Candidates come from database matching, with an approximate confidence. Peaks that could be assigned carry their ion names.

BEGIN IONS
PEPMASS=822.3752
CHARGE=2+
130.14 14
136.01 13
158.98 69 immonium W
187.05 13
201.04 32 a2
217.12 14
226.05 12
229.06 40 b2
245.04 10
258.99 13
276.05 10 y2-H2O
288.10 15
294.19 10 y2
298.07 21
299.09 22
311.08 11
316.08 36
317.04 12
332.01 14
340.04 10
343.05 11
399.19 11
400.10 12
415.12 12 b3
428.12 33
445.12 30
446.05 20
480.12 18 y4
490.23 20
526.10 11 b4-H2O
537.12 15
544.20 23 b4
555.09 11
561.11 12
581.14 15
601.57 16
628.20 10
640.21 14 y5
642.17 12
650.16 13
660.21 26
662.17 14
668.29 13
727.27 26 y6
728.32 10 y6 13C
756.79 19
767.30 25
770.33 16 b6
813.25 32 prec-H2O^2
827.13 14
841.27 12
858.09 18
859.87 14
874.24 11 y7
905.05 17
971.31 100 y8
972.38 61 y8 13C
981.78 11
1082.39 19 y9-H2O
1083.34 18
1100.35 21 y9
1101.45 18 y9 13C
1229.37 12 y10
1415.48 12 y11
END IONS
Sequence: VEWEEPFSC[Carbamidomethyl]SVFK, probability 99%
PTMs: carbamidomethylation on C9
Elemental formula: C76H106N16O23S
Mass error: +1.3 ppm
Cleavages seen: 9 of 12
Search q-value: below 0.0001
From protein: Methyltransferase type 12 (Tery_1776, Q114N9)
Taxon: Trichodesmium erythraeum
Observed mass: 1642.736 Da

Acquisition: Species: Trichodesmium erythraeum IMS101. Experimental condition: strain: IMS101. The sample was digested using trypsin. The instrument used was Orbitrap Fusion. Fragment tolerance: 0.5 m/z.